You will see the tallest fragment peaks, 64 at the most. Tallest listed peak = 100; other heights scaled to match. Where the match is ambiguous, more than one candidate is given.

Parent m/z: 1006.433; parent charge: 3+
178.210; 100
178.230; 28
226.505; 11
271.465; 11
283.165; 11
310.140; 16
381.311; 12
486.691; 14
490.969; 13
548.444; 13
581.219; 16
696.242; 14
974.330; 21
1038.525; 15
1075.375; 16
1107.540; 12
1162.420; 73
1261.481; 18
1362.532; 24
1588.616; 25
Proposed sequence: MGYK[GG]TIMVNYNPETVSTDYDMC[Carbamidomethyl]DR, very likely, 90%
Mods: a diglycine remnant of ubiquitin on K4 and carbamidomethylation on C22 | Molecular formula: C126H193N33O45S4 | Calculated monoisotopic mass: 3016.2711 Da | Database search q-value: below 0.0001 | From protein: Multifunctional protein CAD (CAD, P27708) | Protein positions: 965-988 | Taxon: Homo sapiens
Ion assignments: y9 at 1162.420, y13 at 1588.616, y11 at 1362.532, y7 at 974.330, y10 at 1261.481, y8 at 1075.375, y4 at 581.219, b8 at 1038.525, y5 at 696.242

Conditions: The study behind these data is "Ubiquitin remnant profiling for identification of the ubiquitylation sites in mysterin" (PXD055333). Sample species: Homo sapiens. Experimental condition: strain: HEK293T; material: cells; genotype: mysterin ATPase mutant (K2426A/K2775A) overexpression; extract: K-ε-GG ubiquitin remnant peptide enrichment. The peptides result from digestion with trypsin. Acquired on Orbitrap Fusion Lumos with HCD.